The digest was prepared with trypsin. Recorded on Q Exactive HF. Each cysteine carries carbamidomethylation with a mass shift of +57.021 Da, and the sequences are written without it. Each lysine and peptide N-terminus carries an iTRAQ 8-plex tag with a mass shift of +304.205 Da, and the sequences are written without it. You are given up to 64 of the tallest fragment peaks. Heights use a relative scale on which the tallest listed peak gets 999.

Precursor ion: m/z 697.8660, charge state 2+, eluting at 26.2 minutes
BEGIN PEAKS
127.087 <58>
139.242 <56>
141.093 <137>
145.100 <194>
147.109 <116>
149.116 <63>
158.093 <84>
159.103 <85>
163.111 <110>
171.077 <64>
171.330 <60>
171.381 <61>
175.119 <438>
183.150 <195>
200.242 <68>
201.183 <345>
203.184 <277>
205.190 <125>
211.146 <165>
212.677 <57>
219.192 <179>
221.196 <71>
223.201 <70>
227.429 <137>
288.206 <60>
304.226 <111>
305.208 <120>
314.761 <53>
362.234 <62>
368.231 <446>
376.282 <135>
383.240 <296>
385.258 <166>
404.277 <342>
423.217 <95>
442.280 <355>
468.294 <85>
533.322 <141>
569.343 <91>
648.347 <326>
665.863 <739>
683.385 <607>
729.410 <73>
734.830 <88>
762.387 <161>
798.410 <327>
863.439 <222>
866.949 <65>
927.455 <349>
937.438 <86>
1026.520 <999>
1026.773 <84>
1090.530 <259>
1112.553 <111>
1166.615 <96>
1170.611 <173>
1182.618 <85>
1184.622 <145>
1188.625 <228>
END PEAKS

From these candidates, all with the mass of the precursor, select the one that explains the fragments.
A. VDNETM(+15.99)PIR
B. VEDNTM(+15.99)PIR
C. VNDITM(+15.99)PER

Answer: B (VEDNTM(+15.99)PIR). Matched ions (b and y): 6 for A, 8 for B and 3 for C.

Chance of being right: 0.99
Peak annotations:
y1-NH3: 158.093
y1: 175.119
y2: 288.206
y3-NH3: 368.231
a1: 376.282
y3: 385.258
b1: 404.277
y4-CH4SO: 468.294
b2: 533.322
y5-CH4SO: 569.343
b3: 648.347
prec-CH4SO(2+): 665.863
y6-CH4SO: 683.385
b4: 762.387
y7-CH4SO: 798.410
b5: 863.439
y8-CH4SO: 927.455